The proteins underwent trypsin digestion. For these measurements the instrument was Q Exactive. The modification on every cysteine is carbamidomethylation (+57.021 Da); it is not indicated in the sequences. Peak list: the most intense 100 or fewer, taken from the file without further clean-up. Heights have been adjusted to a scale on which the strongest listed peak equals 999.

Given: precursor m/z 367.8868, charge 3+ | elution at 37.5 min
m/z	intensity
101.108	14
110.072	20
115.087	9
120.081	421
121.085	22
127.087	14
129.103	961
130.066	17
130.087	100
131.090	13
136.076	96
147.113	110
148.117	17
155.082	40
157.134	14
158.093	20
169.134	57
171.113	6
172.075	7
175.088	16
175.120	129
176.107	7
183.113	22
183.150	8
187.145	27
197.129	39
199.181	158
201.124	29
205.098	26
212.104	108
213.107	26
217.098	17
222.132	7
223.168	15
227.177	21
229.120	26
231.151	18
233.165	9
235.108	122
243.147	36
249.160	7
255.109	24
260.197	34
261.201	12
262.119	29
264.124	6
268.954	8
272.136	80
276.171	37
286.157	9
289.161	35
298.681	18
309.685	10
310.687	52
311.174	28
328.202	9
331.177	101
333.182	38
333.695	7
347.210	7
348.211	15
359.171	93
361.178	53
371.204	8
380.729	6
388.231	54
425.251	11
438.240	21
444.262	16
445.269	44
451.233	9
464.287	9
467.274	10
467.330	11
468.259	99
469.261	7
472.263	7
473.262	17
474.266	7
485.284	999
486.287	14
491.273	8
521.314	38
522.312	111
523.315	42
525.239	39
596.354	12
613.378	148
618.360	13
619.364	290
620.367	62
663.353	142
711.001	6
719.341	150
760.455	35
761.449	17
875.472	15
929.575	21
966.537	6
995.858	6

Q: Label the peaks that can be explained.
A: y1+ = 175.12 | y2+ = 289.16 | y3+ = 388.23 | y4+ = 485.28 | y4++ = 243.15 | y5+ = 613.38 | y6+ = 760.46 | y6++ = 380.73 | y7+ = 875.47 | y7++ = 438.24 | b2+ = 227.18 | y1-NH3+ = 158.09 | y2-NH3+ = 272.14 | y3-NH3+ = 371.20 | y4-H2O+ = 467.27 | y4-NH3+ = 468.26 | y5-NH3+ = 596.35 | y5-NH3++ = 298.68 | a2+ = 199.18 | internal PV-CO = 169.13 | internal PV = 197.13 | internal LD-CO = 201.12 | internal LD = 229.12 | internal FK = 276.17 | internal PVN = 311.17 | K immonium = 101.11 | F immonium = 120.08 | F immonium M+1 = 121.09 | y4-NH3+ M+1 = 469.26 | y4+ M+1 = 486.29

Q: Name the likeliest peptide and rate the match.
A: LLDFKPVNR (0.99)

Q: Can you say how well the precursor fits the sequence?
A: Using the theoretical m/z of 367.8854, one obtains an error of +3.9 ppm.

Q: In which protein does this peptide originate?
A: Uncharacterized protein (HMPREF9195_00981, A0AA87NR40, Treponema medium), residues 22 to 30.